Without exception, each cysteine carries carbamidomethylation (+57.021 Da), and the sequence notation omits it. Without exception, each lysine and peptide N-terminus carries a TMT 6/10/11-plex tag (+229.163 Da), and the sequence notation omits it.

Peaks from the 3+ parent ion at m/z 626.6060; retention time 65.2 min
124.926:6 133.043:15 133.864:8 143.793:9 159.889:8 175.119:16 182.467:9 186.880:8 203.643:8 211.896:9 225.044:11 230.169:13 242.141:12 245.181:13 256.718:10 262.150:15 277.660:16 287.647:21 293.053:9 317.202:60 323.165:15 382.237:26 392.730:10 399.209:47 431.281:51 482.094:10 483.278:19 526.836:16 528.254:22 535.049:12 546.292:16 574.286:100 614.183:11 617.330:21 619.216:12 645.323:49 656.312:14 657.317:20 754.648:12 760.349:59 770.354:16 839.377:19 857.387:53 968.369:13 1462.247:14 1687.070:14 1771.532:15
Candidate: SPCADTCSNQEHSR
Probability correct: 99%
Formula: C69[13C]4H117N24[15N]O29S2
Precursor mass error: -1.8 ppm
Matched intensity: 56%
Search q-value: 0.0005
Source protein: Mucin-5AC (MUC5AC, P98088)
Position in protein: 349-362
Organism: Homo sapiens
Neutral mass: 1876.796 Da
Residues whose order the peaks leave open: P2-C3, T6-C7
Fragment assignments: 133.043 -> C(cam) immonium, 175.119 -> y1, 230.169 -> intact tag, 262.150 -> y2, 317.202 -> b1, 399.209 -> y3, 528.254 -> y4, 546.292 -> a3, 574.286 -> b3, 617.330 -> a4, 645.323 -> b4, 656.312 -> y5, 760.349 -> b5, 770.354 -> y6, 839.377 -> y7-H2O, 857.387 -> y7

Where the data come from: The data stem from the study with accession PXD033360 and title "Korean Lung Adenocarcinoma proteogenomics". The origin of the sample is Homo sapiens. The sample: material: lung tissue; clinical group: never-smoker lung adenocarcinoma without EGFR or ALK alteration; extract: tryptic peptides, high-pH reversed-phase fraction, global proteome; fraction: 8. For digestion, trypsin was used. Instrument: Q Exactive (fragmentation by HCD).